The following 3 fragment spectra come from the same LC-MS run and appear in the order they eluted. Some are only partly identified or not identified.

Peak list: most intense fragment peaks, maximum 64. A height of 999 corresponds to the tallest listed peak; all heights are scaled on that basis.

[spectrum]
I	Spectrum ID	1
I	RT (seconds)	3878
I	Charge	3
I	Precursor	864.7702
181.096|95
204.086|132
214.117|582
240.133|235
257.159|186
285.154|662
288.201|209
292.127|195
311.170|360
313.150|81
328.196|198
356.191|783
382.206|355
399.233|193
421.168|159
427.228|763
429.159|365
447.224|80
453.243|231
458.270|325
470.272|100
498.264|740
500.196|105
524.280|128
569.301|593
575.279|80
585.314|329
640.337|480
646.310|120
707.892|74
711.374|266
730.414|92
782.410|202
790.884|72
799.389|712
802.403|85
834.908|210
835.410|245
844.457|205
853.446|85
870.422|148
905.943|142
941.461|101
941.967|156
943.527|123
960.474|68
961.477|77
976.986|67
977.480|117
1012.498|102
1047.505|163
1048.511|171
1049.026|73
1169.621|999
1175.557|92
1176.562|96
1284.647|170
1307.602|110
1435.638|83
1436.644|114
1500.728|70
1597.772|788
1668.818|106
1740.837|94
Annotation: y4 (458.27) | y7 (730.41) | y8 (844.46) | y9 (943.53) | y11 (1169.62) | y11++ (585.31) | y12 (1284.65) | y14 (1500.73) | y15 (1597.77) | y15++ (799.39) | y16 (1668.82) | y16++ (834.91) | y17++ (870.42) | y18++ (905.94) | y19++ (941.46) | y20++ (976.99) | y21++ (1012.50) | b3 (214.12) | b4 (285.15) | b5 (356.19) | b6 (427.23) | b7 (498.26) | b8 (569.30) | b9 (640.34) | b10 (711.37) | b11 (782.41) | b12 (853.45) | y6-H2O++ (328.20) | y15-NH3++ (790.88) | a4 (257.16) | a6 (399.23) | a7 (470.27) | int(AAP) (240.13) | int(AAAP) (311.17) | int(PSED) (429.16) | y16++ iso1 (835.41) | y19++ iso1 (941.97) | y20++ iso1 (977.48)
What it could be: {"AAAAAAAAAAAAAAPSEDPEVNGSKPVSR": "fair, 75%", "something else": "speculative, 25%"}

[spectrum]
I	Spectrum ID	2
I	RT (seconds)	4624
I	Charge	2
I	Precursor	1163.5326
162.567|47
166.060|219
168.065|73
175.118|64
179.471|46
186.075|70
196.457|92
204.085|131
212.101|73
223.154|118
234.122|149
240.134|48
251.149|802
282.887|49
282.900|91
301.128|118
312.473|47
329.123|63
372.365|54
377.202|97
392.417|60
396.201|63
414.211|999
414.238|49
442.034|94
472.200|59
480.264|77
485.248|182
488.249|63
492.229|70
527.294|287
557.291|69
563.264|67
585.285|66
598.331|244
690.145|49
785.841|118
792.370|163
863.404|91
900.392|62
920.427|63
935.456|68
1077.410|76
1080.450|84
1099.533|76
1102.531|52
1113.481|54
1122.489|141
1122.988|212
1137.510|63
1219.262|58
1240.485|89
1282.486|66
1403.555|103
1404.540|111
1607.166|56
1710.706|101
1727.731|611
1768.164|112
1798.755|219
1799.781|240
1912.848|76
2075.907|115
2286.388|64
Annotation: y3 (377.20) | y4 (492.23) | y5 (563.26) | y8 (792.37) | y9 (863.40) | y10 (920.43) | y11 (1080.45) | y12 (1240.49) | y13 (1403.56) | y16 (1727.73) | y17 (1798.76) | b2 (251.15) | b3 (414.21) | b4 (527.29) | b5 (598.33) | y16-NH3 (1710.71) | b3-H2O (396.20) | a2 (223.15) | int(PN) (212.10) | int(HY) (301.13) | int(HYIA) (485.25) | int(PNIY) (488.25)
What it could be: {"IHYIAPNIYC(cam)C(cam)GAGTAADTEK as its M+1 isotope": "good, 90%"}
PTMs: carbamidomethylation on C10 and carbamidomethylation on C11; Elemental formula: C100H153N27O33S2; Theoretical neutral mass: 2324.0566 Da; Order not fixed by the main ion series: I1-H2, P6-I8, G14-A16, T19-K21

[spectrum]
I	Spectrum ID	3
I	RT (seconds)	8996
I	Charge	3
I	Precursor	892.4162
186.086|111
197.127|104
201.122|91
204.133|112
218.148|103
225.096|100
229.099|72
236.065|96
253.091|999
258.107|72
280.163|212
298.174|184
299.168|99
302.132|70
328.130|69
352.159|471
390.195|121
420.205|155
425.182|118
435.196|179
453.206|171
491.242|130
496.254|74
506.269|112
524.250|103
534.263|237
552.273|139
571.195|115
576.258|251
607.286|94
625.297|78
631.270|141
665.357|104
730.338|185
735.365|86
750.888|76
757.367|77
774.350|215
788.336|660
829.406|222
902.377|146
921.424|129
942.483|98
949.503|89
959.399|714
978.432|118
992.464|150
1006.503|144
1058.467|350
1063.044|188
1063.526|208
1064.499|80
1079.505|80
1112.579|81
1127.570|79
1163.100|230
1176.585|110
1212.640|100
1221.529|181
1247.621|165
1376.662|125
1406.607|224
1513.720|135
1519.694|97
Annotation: y2 (218.15) | y4 (390.20) | y6 (576.26) | y8 (788.34) | y9 (902.38) | y10 (959.40) | y11 (1058.47) | y12 (1221.53) | y14 (1406.61) | y15 (1519.69) | b3 (328.13) | b4 (425.18) | b5 (524.25) | b6 (625.30) | y2-NH3 (201.12) | b6-H2O (607.29) | a2 (229.10) | a5 (496.25) | int(PVT-H2O) (280.16) | int(PVT) (298.17) | int(LGQ) (299.17) | int(SDV) (302.13) | int(PDGEGD) (571.20) | int(PVTMSD) (631.27)
What it could be: {"C(pyrocam)IAPVTMSDVVLGQYVGNPDGEGDAK": "fair, 70%", "something else": "speculative, 30%"}

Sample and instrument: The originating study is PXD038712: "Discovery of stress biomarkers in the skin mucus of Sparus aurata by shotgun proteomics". The sample under study is from Sparus aurata. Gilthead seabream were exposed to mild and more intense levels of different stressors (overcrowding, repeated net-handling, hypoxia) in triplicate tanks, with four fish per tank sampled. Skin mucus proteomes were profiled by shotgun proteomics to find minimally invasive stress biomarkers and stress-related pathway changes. Sample conditions: material: skin mucus; treatment: hypoxia. The sample was digested using trypsin. Note that the instrument was Q Exactive.